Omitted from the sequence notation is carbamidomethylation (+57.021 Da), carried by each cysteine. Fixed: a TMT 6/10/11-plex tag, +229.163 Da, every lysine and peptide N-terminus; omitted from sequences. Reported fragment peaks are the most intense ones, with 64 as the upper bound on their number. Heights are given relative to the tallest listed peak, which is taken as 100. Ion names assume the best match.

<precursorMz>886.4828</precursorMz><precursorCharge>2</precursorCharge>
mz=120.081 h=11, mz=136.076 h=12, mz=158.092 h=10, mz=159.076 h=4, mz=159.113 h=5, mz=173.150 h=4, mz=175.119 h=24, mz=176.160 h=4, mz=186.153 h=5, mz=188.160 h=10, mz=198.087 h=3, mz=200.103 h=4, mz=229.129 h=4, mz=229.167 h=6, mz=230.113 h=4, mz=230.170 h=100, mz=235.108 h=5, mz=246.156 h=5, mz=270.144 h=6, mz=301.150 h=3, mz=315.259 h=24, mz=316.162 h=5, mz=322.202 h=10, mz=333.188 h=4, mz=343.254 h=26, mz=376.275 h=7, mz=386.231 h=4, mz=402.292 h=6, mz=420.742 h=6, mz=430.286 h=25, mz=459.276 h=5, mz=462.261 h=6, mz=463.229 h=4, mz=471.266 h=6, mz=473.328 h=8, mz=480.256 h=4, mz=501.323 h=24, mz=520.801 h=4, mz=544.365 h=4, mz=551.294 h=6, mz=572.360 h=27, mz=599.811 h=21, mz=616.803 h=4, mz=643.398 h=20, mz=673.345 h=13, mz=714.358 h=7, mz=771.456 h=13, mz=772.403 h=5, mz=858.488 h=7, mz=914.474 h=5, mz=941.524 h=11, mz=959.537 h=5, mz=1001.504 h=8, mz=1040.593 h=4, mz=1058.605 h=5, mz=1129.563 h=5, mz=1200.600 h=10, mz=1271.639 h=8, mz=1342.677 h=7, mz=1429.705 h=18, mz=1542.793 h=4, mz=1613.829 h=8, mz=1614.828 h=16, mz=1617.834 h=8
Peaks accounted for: 120.081 [immonium F], 136.076 [immonium Y], 158.092 [y1-17], 159.076 [int SA], 175.119 [y1], 200.103 [int AQ], 229.129 [y2-17], 230.113 [int SAA], 230.170 [intact tag], 235.108 [int YA], 246.156 [y2], 301.150 [int SAAA], 315.259 [a1], 316.162 [y3-17], 333.188 [y3], 343.254 [b1], 402.292 [a2], 430.286 [b2], 463.229 [y4-17], 473.328 [a3], 480.256 [y4], 501.323 [b3], 544.365 [a4], 551.294 [y5], 572.360 [b4], 643.398 [b5], 714.358 [y6], 771.456 [b6], 858.488 [b7], 914.474 [y8], 941.524 [b8-18], 959.537 [b8], 1001.504 [y9], 1040.593 [b9-18], 1058.605 [b9], 1129.563 [y10], 1200.600 [y11], 1271.639 [y12], 1342.677 [y13], 1429.705 [y14]
Proposed sequence: LSAAAQSTVYAFSAR (prob. 99%)
Elemental formula: C76[13C]4H127N20[15N]O24
Bond coverage: 14 of 14
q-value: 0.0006
Protein: Glutathione peroxidase 1 (Gpx1, P11352)
Residues: 6-20
Measured neutral mass: 1770.951 Da
Order not shown by the fragments: none

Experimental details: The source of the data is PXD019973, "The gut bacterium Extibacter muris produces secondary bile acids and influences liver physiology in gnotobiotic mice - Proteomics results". The sample under study is from Mus musculus. The sample: material: liver. Enzyme used for proteolysis: trypsin. The instrument was Q Exactive HF.